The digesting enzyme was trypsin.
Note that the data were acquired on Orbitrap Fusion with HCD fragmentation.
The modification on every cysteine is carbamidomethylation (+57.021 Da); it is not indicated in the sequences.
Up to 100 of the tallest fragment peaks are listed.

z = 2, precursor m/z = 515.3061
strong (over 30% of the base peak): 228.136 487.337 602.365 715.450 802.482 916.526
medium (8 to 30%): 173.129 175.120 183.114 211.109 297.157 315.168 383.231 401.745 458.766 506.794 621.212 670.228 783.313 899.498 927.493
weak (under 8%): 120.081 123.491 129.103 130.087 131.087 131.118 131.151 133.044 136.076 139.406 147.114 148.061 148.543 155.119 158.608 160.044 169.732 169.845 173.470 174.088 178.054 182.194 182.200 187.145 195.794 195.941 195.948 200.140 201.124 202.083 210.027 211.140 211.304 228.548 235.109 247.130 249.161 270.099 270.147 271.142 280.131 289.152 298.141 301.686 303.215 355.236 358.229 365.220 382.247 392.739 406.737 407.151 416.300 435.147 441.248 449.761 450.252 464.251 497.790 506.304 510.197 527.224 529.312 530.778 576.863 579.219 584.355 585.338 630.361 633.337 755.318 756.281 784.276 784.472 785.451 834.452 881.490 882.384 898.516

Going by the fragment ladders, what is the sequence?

The precursor ion (m/z 515.3061, charge 2+) has a neutral mass of 1028.598 Da.

y-ion ladder, read starting at the C-terminus, from H2O plus a proton (19.018):
y1 175.120: +156.102 = R
y2 303.215: +128.095 = K
y3 416.300: +113.085 = L/I
y4 487.337: +71.037 = A
y5 602.365: +115.028 = D
y6 715.450: +113.085 = L/I
y7 802.482: +87.032 = S
y8 916.526: +114.044 = N
Final y -> MH+: 113.08 = L/I

Starting from a proton (1.007), the b series reads from the N-terminus:
b2 228.136: +227.129 = possibly A + R, or L/I + N, or Q + V (order not shown)
b3 315.168: +87.032 = S

The peptide matched here is LNSIDALKR; its mass is calculated as 1028.598 Da. Caveat: nothing in these steps tells L from I.

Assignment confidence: almost certain, 99%
Annotated peaks: 175.120 [y1] | 303.215 [y2] | 416.300 [y3] | 487.337 [y4] | 602.365 [y5] | 301.686 [y5(2+)] | 715.450 [y6] | 358.229 [y6(2+)] | 802.482 [y7] | 401.745 [y7(2+)] | 916.526 [y8] | 458.766 [y8(2+)] | 228.136 [b2] | 315.168 [b3] | 584.355 [y5-H2O] | 585.338 [y5-NH3] | 784.472 [y7-H2O] | 785.451 [y7-NH3] | 392.739 [y7-H2O(2+)] | 898.516 [y8-H2O] | 899.498 [y8-NH3] | 449.761 [y8-H2O(2+)] | 450.252 [y8-NH3(2+)] | 211.109 [b2-NH3] | 297.157 [b3-H2O] | 298.141 [b3-NH3] | 200.140 [a2] | 506.304 [prec-H2O(2+)] | 506.794 [prec-NH3(2+)] | 173.129 [internal SI-CO] | 174.088 [internal NS-CO] | 183.114 [internal SI-H2O] | 201.124 [internal SI] | 202.083 [internal NS]